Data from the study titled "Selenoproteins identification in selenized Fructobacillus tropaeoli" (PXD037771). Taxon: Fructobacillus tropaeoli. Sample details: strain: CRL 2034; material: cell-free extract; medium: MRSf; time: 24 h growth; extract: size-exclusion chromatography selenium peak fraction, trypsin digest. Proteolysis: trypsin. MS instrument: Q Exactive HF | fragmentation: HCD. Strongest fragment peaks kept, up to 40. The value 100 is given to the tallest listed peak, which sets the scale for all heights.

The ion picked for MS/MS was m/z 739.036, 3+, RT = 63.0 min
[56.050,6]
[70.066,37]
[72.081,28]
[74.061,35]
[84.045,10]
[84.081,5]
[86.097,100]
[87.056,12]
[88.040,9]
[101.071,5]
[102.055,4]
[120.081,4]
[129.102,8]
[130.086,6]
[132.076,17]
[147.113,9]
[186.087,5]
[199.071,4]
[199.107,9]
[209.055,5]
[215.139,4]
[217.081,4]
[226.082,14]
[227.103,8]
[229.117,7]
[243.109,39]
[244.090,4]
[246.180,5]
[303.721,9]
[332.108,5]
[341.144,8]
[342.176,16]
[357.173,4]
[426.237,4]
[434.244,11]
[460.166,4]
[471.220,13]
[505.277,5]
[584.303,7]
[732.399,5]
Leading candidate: NQVELQDTDLTPENLAGMVK (high)
Modifications: none
Share of listed intensity explained: 89%
Bonds covered: 9 of 19
Protein match: Aspartyl/glutamyl-tRNA(Asn/Gln) amidotransferase subunit B (gatB, A0ABN9YS00)
Species: Fructobacillus tropaeoli
Precursor neutral mass: 2214.086 Da
Peak annotations:
[56.050,6] (?)
[70.066,37] (immonium P)
[72.081,28] (immonium V)
[74.061,35] (y1(2+))
[84.045,10] (immonium E-H2O)
[84.081,5] (immonium K-NH3)
[86.097,100] (immonium L/I)
[87.056,12] (a1)
[88.040,9] (immonium D)
[101.071,5] (immonium Q)
[102.055,4] (immonium E)
[120.081,4] (?)
[129.102,8] (y1-H2O)
[130.086,6] (y1-NH3)
[132.076,17] (?)
[147.113,9] (y1)
[186.087,5] (?)
[199.071,4] (internal DT-H2O)
[199.107,9] (internal TP)
[209.055,5] (?)
[215.139,4] (internal LT)
[217.081,4] (internal DT)
[226.082,14] (b2-NH3)
[227.103,8] (internal PE)
[229.117,7] (internal VE)
[243.109,39] (b2)
[244.090,4] (internal QD)
[246.180,5] (y2)
[303.721,9] (?)
[332.108,5] (internal DTD)
[341.144,8] (internal PEN)
[342.176,16] (b3)
[357.173,4] (?)
[426.237,4] (?)
[434.244,11] (y4)
[460.166,4] (internal QDTD)
[471.220,13] (b4)
[505.277,5] (y5)
[584.303,7] (b5)
[732.399,5] (y7)